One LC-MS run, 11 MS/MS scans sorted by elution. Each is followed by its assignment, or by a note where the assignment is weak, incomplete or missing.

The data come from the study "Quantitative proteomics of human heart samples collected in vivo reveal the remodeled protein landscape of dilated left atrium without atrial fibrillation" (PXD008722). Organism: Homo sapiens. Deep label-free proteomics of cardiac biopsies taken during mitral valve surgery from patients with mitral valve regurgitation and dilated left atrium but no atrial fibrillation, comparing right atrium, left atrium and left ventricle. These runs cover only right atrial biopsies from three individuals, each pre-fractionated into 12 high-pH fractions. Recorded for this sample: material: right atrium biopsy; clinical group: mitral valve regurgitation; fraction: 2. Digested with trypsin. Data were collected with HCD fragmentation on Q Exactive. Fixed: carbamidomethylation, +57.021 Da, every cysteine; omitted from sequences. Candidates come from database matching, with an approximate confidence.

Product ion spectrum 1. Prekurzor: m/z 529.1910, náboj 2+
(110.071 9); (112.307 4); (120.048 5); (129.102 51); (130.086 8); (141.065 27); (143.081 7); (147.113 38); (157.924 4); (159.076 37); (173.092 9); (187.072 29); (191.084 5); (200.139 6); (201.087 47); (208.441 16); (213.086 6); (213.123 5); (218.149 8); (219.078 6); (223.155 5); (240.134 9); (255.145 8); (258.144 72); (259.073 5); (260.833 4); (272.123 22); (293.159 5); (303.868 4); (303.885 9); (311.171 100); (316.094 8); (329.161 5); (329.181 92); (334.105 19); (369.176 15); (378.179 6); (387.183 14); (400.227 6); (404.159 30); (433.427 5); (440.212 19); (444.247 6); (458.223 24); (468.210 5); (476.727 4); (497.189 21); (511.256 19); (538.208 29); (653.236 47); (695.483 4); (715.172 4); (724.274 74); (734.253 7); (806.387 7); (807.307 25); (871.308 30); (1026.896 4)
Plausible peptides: unassigned
Measured neutral mass: 1056.367 Da

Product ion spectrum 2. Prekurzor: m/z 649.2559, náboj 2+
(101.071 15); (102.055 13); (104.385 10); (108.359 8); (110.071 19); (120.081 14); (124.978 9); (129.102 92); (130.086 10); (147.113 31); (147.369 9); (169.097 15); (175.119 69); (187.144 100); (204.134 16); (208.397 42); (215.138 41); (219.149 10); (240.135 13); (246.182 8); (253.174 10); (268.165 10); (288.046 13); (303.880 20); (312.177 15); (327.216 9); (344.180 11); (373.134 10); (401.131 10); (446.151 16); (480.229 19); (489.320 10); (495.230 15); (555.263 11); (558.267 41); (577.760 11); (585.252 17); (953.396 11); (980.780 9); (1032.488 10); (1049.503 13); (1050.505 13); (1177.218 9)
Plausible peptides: unknown
Measured neutral mass: 1296.497 Da

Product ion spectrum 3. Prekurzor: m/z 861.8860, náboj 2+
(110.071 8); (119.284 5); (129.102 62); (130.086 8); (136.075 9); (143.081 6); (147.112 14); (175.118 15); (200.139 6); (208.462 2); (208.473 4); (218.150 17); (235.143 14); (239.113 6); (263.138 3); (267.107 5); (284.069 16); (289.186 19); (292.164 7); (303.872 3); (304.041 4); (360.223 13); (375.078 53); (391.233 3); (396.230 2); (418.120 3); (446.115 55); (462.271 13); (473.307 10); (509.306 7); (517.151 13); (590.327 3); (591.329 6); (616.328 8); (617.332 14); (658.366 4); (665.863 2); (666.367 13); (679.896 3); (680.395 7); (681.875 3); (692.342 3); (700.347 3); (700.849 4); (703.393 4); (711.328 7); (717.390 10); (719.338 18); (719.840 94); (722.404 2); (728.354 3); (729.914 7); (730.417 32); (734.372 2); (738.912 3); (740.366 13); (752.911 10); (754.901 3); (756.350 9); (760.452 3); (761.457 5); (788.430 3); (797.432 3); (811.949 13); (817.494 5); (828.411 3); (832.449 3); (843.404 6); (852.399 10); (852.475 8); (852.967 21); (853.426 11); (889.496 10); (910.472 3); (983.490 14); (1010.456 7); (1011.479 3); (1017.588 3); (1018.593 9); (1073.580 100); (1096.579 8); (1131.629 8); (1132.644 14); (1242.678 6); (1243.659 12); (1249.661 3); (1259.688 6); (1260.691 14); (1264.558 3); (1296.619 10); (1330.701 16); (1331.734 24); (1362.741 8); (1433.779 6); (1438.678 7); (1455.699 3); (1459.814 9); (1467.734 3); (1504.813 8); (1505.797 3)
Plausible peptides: unknown
Measured neutral mass: 1721.757 Da

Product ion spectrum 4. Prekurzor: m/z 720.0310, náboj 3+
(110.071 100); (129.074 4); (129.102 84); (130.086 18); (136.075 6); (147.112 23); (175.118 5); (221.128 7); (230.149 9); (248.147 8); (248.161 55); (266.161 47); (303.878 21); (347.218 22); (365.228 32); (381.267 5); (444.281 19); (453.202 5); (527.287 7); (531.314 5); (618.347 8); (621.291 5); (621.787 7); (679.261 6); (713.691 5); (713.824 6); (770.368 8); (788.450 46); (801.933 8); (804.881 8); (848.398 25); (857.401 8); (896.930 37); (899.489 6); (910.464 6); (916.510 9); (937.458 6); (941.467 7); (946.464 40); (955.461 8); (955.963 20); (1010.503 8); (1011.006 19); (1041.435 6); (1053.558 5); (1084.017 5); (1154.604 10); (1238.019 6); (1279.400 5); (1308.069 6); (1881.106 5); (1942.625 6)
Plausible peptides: not identified
Measured neutral mass: 2157.071 Da

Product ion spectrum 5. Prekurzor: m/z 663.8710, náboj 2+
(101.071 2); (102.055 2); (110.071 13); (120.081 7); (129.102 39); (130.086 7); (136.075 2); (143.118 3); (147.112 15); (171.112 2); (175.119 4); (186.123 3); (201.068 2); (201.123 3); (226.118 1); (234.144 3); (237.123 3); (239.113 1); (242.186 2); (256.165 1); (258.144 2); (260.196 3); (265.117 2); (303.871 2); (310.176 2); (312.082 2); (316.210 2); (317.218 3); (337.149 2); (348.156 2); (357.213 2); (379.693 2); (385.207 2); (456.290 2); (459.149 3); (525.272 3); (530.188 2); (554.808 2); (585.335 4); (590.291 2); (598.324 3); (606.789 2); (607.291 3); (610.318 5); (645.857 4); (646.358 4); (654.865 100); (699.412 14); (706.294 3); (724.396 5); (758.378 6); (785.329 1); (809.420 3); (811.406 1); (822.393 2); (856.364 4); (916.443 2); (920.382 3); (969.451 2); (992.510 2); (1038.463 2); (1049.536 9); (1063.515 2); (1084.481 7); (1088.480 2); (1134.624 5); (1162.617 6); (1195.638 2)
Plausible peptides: no reliable match
Measured neutral mass: 1325.727 Da

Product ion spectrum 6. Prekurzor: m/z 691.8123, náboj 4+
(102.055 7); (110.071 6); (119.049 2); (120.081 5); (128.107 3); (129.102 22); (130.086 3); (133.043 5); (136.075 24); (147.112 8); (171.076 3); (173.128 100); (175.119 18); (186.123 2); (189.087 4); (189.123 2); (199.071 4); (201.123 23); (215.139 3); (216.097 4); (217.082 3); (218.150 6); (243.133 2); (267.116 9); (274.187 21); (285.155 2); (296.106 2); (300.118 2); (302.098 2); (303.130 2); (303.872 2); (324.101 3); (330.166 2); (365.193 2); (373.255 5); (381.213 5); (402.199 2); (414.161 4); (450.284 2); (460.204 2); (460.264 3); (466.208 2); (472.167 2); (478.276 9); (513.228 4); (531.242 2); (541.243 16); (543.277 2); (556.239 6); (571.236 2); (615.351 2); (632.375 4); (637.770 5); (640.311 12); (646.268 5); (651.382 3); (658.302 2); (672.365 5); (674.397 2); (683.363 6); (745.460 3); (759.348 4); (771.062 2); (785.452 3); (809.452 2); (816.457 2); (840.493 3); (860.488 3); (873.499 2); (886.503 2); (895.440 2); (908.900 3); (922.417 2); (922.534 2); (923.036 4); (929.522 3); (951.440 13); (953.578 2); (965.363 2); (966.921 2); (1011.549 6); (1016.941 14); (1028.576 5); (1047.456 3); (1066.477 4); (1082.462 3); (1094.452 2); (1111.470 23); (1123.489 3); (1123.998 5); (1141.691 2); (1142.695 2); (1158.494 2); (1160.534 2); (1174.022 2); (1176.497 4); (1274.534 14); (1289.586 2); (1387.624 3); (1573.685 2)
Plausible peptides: unidentified
Measured neutral mass: 2763.220 Da

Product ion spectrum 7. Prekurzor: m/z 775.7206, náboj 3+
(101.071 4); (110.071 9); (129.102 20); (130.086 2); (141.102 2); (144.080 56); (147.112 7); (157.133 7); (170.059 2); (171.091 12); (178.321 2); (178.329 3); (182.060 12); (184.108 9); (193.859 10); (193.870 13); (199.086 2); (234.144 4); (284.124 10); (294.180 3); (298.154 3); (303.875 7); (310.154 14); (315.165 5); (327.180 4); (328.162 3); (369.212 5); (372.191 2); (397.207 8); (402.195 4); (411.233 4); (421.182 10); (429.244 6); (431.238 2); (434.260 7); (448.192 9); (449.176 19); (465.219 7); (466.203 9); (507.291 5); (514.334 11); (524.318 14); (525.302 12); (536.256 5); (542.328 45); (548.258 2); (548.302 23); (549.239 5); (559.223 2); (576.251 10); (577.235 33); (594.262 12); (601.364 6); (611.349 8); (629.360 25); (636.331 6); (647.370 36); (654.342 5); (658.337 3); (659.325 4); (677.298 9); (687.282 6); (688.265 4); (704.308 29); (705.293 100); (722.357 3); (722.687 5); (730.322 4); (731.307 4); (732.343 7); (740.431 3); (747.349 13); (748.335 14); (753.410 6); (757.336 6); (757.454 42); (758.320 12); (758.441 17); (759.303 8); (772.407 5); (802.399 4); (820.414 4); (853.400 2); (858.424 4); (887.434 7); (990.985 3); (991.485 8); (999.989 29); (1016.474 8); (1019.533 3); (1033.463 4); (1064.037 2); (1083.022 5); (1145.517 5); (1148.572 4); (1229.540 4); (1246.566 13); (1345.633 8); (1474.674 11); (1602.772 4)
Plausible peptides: no peptide assigned
Measured neutral mass: 2324.140 Da

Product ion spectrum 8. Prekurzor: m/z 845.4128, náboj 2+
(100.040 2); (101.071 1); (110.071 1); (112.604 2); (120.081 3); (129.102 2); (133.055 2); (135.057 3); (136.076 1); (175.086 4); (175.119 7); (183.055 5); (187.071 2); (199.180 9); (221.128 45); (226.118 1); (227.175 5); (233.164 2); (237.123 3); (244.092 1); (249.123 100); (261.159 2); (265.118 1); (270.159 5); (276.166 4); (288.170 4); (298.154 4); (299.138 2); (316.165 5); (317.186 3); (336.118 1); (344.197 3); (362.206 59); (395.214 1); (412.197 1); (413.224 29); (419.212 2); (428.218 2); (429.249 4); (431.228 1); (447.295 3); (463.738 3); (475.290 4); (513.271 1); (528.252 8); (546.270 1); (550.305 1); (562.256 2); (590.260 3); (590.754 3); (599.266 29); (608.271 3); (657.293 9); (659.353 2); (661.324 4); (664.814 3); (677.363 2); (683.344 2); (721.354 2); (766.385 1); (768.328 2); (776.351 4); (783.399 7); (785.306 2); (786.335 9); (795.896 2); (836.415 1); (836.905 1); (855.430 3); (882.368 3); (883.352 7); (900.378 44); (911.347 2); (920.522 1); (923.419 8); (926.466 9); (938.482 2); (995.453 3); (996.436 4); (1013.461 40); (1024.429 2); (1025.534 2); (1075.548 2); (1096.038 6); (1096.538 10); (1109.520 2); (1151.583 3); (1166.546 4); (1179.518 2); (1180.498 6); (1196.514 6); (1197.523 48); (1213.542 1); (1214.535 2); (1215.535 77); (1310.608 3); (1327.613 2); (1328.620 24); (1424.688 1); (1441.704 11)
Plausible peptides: not identified
Measured neutral mass: 1688.811 Da

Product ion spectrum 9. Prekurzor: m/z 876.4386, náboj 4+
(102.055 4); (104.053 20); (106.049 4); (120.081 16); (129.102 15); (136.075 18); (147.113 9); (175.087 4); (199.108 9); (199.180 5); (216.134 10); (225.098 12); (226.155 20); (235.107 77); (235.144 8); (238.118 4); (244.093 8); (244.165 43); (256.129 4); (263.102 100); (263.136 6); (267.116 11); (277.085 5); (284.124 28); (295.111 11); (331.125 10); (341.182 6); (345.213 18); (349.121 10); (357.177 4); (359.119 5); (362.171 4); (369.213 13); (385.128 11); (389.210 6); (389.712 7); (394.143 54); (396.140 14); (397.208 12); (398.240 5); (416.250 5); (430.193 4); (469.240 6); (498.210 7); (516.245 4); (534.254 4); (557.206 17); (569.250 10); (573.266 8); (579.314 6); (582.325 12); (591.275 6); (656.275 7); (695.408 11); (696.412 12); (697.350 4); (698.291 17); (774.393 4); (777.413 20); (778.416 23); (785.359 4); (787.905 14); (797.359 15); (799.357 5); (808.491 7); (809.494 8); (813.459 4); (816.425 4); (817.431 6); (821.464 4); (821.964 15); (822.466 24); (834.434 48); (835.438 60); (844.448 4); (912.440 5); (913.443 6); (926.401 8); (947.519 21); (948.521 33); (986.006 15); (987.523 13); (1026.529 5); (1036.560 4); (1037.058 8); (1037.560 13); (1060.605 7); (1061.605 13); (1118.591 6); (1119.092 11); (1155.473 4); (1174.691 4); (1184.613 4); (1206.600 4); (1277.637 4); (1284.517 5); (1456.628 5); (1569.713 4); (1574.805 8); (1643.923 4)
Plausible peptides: unidentified
Measured neutral mass: 3501.725 Da
Some peaks fit a peptide that may have been co-isolated: DFMYVSQDPKDQLLLGPTYATPK/3 at m/z 876.44, with 147.113 is y1 | 244.165 is y2 | 263.102 is b2 | 345.213 is y3 | 394.143 is b3 | 416.250 is y4 | 557.206 is b4 | 579.314 is y5 | 656.275 is b5 | 777.413 is y7 | 834.434 is y8 | 947.519 is y9 | 1060.605 is y10

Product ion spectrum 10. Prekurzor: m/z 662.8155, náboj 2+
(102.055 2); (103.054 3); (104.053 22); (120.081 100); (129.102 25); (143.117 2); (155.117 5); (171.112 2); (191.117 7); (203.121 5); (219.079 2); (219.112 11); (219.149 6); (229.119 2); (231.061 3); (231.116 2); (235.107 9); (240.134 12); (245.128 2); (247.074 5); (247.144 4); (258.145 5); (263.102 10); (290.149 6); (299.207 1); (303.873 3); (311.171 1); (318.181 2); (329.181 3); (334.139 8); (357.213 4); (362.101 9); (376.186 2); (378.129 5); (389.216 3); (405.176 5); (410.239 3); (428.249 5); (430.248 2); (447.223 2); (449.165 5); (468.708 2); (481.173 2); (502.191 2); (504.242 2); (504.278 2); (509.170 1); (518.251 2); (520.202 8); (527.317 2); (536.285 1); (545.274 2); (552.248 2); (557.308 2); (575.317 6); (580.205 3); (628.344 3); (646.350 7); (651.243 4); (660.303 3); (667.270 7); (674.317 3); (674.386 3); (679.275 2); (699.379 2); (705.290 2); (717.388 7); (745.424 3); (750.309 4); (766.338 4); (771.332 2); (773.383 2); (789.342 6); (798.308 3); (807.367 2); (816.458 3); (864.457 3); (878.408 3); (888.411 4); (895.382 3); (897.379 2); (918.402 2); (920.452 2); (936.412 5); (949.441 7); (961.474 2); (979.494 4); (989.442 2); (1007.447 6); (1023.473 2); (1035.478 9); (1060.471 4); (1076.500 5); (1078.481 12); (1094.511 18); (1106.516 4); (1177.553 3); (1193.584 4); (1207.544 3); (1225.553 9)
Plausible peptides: unknown
Measured neutral mass: 1323.616 Da

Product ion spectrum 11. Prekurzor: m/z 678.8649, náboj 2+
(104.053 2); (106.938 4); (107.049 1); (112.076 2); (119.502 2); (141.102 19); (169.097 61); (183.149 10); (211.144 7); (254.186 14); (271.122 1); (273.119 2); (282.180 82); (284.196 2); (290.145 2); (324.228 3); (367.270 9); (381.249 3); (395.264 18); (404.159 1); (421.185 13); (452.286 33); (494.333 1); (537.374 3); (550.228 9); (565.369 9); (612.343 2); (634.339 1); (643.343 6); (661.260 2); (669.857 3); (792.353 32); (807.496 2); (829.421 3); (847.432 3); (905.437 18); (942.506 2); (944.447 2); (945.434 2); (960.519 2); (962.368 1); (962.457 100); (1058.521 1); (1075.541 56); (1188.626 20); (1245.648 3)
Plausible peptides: not identified
Measured neutral mass: 1355.715 Da